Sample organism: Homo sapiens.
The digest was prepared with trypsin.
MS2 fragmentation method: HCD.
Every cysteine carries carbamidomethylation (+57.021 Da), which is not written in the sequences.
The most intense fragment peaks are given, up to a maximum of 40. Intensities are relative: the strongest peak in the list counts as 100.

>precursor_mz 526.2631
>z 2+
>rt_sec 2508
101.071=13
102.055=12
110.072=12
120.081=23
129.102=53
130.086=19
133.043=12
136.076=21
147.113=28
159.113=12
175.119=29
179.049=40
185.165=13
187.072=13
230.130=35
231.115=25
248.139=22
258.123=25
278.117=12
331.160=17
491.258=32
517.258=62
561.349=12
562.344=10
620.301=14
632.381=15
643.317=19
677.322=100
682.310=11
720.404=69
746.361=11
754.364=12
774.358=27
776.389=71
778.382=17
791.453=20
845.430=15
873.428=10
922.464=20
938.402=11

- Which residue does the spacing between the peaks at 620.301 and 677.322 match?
  The distance between the peaks is 57.021, which fits the residue mass of glycine (G), 57.021.

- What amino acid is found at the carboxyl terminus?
  R = arginine.

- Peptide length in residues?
  Residues: 9.

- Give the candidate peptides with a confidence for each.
  #1 QFVGETQSR [99%]

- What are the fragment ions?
  y(1) at 175.119, y(4) at 491.258, y(5) at 620.301, y(6) at 677.322, y(7) at 776.389, b(2)-H2O at 258.123, a(1) at 101.071, a(2) at 248.139, prec-H2O^2 at 517.258, imm(E) at 102.055, imm(F) at 120.081

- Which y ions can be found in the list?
  y1, y4, y5, y6 and y7.